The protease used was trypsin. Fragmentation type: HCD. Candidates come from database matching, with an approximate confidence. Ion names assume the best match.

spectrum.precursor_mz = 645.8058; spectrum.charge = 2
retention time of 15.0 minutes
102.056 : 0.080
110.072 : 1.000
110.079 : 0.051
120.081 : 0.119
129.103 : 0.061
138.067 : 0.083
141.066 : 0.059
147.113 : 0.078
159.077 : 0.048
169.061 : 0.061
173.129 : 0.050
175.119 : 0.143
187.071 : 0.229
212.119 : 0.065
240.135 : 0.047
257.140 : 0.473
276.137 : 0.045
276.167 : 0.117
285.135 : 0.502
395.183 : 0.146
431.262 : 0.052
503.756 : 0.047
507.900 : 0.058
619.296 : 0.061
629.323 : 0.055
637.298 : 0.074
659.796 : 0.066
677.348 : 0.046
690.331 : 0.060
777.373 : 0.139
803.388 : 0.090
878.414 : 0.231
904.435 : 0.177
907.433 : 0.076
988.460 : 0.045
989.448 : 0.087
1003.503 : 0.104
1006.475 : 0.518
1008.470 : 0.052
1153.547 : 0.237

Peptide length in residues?
11 residues in total.

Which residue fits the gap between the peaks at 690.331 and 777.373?
The step is 87.042; serine (S) has residue mass 87.032 and matches it.

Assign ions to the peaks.
175.119 = y1 +R, 619.296 = y5, 690.331 = y6 +A, 777.373 = y7 +S, 878.414 = y8 +T, 1006.475 = y9 +Q, 1153.547 = y10 +F, 285.135 = b2 +HF, 988.460 = y9-H2O, 989.448 = y9-NH3, 395.183 = b3-H2O, 257.140 = a2, 637.298 = prec-NH3++, 141.066 = int. SA-H2O, 159.077 = int. SA, 276.137 = int. FQ, 110.072 = Imm-H, 120.081 = Imm-F

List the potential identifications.
1) HFQTSAGNC[Carbamidomethyl]LR (99%)

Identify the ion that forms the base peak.
Ion Imm-H is the peak at m/z 110.072: the immonium ion of histidine.

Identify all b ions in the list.
b2.